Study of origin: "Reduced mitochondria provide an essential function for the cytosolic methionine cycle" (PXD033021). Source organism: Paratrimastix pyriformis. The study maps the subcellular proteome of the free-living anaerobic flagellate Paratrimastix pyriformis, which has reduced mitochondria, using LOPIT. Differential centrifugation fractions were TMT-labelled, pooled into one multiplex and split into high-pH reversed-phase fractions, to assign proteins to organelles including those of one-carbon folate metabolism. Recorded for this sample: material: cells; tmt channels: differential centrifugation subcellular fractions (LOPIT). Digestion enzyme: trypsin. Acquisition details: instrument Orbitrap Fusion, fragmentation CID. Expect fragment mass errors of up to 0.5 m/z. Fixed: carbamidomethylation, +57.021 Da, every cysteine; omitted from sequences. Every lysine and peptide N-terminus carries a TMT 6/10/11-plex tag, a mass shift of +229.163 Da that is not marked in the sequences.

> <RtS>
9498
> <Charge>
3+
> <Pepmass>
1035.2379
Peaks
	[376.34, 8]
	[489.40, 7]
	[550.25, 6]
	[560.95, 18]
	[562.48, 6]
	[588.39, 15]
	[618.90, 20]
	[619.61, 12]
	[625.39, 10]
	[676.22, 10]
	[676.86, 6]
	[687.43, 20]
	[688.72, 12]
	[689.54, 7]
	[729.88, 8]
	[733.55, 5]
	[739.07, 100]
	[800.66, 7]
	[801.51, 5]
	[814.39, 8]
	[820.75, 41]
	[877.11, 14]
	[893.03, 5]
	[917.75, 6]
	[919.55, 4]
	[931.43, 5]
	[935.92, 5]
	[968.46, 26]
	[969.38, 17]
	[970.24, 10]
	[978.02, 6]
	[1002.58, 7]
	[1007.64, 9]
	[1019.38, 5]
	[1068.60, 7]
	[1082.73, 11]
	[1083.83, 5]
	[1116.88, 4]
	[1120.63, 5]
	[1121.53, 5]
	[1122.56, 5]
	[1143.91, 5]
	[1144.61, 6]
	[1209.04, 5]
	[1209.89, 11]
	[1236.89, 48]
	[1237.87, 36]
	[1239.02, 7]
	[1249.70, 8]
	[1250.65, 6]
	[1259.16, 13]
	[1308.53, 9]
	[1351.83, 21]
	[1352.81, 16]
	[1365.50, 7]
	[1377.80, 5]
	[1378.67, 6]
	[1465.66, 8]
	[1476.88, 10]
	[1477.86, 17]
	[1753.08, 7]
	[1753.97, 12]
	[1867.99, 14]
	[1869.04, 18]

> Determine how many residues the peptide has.
The peptide is 24 residues long.

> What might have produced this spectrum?
TETPYADLEQVYLDPGNPAIVVIK
Assignment confidence: near certain, 99%

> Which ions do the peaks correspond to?
376.34 (y1) | 489.40 (y2) | 588.39 (y3) | 687.43 (y4) | 800.66 (y5) | 968.46 (y7) | 1082.73 (y8) | 1236.89 (y10) | 618.90 (y10(2+)) | 1351.83 (y11) | 814.39 (y13(2+)) | 1007.64 (b7) | 1120.63 (b8) | 560.95 (b8(2+)) | 625.39 (b9(2+)) | 1377.80 (b10) | 1476.88 (b11) | 739.07 (b11(2+)) | 820.75 (b12(2+)) | 1753.08 (b13) | 877.11 (b13(2+)) | 1867.99 (b14) | 1068.60 (b17(2+)) | 1209.04 (b20(2+)) | 1308.53 (b22(2+)) | 1002.58 (b16-H2O(2+)) | 969.38 (y7 13C) | 1083.83 (y8 13C) | 1121.53 (b8 13C) | 1237.87 (y10 13C) | 1352.81 (y11 13C) | 1869.04 (b14 13C)

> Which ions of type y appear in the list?
y1, y2, y3, y4, y5, y7, y8, y10, y11 and y13.

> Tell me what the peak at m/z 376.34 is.
Ion y1 is the peak at m/z 376.34: the last residue (K), charge 1+.

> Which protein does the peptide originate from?
Uncharacterized protein (PAPYR_10025, A0ABQ8U6V1), residues 559 to 582.